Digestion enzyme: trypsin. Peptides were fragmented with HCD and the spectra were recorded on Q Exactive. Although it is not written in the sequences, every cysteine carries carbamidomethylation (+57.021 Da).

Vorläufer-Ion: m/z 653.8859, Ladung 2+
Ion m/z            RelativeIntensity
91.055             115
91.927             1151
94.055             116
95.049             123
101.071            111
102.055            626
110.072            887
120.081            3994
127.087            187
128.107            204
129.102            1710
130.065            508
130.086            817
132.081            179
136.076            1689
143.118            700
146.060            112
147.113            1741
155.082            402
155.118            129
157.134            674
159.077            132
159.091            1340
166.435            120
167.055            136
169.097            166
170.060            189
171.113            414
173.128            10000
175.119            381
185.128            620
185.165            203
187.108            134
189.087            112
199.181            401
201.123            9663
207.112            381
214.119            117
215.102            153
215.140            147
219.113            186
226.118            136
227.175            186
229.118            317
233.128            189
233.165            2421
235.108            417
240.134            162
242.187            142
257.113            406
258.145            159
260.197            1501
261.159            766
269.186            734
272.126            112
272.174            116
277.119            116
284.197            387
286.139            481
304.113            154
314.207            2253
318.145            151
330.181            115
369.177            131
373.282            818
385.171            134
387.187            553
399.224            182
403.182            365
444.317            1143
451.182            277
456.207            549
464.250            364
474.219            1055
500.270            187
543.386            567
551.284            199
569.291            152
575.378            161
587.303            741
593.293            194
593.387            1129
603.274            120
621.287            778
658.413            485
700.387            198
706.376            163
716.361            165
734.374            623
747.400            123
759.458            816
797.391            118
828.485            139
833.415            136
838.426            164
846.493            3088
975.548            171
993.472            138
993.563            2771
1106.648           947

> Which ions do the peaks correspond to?
- y1, 147.113
- y2, 260.197
- y3, 373.282
- y4, 444.317
- y5, 543.386
- y6, 658.413
- y7, 759.458
- y8, 846.493
- y9, 993.563
- y10, 1106.648
- b2, 201.123
- b3, 314.207
- y1-H2O, 129.102
- y1-NH3, 130.086
- y2-H2O, 242.187
- y8-H2O, 828.485
- y9-H2O, 975.548
- a2, 173.128
- int VA-CO, 143.118
- int AI-CO, 157.134
- int VA, 171.113
- int AI, 185.128
- int DV-CO, 187.108
- int ST, 189.087
- int LL-CO, 199.181
- int FS-CO, 207.112
- int DV, 215.102
- int LL, 227.175
- int LF-CO, 233.165
- int FS, 235.108
- int LF, 261.159
- int VAI, 284.197
- int DVA, 286.139
- int STD, 304.113
- int TDVA, 387.187
- int DVAI, 399.224
- int STDV, 403.182
- int FSTD, 451.182
- imm(F), 120.081

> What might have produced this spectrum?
{"SLLFSTDVAIIK": 0.99}

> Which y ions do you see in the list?
y1, y2, y3, y4, y5, y6, y7, y8, y9 and y10.

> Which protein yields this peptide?
Hydrolase (SAMN05660923_01398, A0A1H2XBK8, Tepidimicrobium xylanilyticum), residues 38 to 49.